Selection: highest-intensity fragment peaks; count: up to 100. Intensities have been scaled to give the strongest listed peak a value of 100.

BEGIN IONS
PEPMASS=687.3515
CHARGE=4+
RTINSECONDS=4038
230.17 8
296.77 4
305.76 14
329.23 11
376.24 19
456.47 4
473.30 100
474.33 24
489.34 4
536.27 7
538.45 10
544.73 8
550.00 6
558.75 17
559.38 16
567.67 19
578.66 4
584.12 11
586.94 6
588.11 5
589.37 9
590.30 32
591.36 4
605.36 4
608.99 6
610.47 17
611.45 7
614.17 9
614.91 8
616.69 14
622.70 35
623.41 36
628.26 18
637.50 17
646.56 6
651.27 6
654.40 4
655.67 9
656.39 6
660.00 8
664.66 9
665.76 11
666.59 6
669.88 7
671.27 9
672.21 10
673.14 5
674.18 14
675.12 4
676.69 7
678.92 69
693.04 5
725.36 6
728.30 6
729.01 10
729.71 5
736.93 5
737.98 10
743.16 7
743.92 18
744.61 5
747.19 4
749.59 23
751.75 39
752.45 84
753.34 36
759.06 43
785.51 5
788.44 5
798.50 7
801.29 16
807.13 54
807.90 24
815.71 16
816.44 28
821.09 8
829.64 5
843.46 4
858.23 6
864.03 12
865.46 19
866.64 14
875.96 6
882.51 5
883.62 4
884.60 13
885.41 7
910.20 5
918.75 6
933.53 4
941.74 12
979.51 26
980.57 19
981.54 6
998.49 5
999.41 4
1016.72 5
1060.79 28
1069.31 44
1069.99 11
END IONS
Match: [TMT6plex]-VPYYINHQTQTTC[Carbamidomethyl]WDHPK[TMT6plex]
Chance of being right: 0.99
Modifications: a TMT 6/10/11-plex tag on the N-terminus, carbamidomethylation on C13 and a TMT 6/10/11-plex tag on K18
Share of listed intensity explained: 40%
Bonds covered: 12 of 17
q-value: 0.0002
Protein: Utrophin (UTRN, P46939)
Protein positions: 2827-2844
Protein's organism: Homo sapiens
Measured neutral mass: 2745.377 Da
Stretches of unproven order: P2-Y3, Y4-I5, T9-Q10, C13-W14
Ions assigned: 473.30 -> y2, 807.13 -> y17^3+ or y11-H2O^2+, 1069.31 -> b15^2+, 759.06 -> b16^3+, 751.75 -> y10^2+, 622.70 -> b8^2+, 590.30 -> y12^3+, 979.51 -> b6, 474.33 -> y2 M+1, 376.24 -> y1, 865.46 -> b5, 980.57 -> b6 M+1, 558.75 -> b7^2+, 610.47 -> y3, 637.50 -> y8^2+, 305.76 -> y3^2+, 884.60 -> y12^2+, 941.74 -> y13^2+, 329.23 -> b1, 589.37 -> b3, 611.45 -> y3 M+1, 536.27 -> y6^2+, 725.36 -> y4

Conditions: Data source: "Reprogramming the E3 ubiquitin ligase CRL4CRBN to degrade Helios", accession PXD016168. Taxonomy: Homo sapiens. Experimental condition: run type: fraction series; strain: Jurkat; material: cells; health: T-cell acute lymphoblastic leukemia cell line; time: 4 hours; tmt channels: vehicle (DMSO) x3, ALV1 1 µM, ALV2 1 µM; fraction: 4. The protease used was trypsin. Instrument: Orbitrap Fusion Lumos (fragmentation by CID). Fragment tolerance: 0.5 m/z.